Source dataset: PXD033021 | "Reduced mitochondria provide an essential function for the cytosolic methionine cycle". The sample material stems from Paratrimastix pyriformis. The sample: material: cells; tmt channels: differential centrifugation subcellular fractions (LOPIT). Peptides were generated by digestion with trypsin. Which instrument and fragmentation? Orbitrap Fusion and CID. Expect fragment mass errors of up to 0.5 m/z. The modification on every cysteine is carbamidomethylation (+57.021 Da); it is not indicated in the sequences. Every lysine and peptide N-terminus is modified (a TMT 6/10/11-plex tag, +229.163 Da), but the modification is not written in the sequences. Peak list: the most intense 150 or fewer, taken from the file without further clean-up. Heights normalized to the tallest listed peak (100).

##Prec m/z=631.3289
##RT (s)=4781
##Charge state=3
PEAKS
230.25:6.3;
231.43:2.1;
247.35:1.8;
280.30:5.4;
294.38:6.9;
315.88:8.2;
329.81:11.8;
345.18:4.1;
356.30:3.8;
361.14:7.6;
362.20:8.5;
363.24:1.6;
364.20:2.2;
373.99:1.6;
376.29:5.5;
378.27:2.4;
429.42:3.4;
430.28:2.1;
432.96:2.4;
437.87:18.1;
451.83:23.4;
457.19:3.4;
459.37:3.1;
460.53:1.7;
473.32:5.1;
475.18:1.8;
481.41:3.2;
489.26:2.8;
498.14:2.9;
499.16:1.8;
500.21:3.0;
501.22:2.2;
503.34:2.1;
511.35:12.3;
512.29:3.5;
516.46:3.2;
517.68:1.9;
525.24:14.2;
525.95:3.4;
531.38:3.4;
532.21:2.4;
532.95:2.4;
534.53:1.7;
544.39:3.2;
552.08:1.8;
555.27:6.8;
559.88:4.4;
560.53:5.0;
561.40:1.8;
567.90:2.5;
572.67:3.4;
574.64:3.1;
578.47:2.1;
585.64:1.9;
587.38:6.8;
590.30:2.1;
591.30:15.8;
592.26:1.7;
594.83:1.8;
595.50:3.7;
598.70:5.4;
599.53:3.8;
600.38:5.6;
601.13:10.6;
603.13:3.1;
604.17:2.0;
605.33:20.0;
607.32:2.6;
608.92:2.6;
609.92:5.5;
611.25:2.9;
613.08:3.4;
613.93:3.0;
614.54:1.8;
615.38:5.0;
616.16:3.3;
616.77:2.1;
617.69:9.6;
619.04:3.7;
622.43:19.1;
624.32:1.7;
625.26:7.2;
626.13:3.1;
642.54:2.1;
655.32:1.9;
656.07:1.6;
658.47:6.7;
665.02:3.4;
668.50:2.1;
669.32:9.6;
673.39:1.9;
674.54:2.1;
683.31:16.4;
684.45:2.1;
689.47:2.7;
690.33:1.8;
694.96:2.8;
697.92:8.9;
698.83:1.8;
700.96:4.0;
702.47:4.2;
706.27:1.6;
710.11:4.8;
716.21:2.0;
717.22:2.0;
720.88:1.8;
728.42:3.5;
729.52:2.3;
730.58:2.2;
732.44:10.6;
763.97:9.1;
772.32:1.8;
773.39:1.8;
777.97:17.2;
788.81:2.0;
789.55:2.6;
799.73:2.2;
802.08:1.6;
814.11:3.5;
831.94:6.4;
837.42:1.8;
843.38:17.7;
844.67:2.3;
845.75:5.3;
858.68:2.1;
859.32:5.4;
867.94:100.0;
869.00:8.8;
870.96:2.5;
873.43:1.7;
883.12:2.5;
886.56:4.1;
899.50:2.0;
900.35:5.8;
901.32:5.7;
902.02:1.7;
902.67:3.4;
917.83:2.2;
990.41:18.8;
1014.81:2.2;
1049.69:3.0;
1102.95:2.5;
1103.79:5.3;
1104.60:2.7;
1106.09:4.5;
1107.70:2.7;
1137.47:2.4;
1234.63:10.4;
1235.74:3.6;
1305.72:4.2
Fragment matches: b2++ (329.81), b4++ (451.83), b5++ (525.24), y4 (555.27), b1 (587.38), b6++ (605.33), y10++ (617.69), b2 (658.47), b8++ (669.32), y6 (683.31), y6 M+1 (684.45), b9++ (697.92), b10++ (777.97), y7 (843.38), b4 (902.67), y8 (990.41), b5 (1049.69), y9 (1137.47), y10 (1234.63), y10 M+1 (1235.74), y11 (1305.72)
Best hit: KAPFFCGAGCYR
Estimated probability: 99%
Modified residues: only the fixed ones
Elemental formula: C80[13C]8H132N20[15N]2O20S2
Monoisotopic mass: 1890.9639 Da
Error: +0.5 ppm
Intensity explained: 27%
Cleavages seen: 9 of 11
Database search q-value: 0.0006
Peptide ends: one end was not made by the enzyme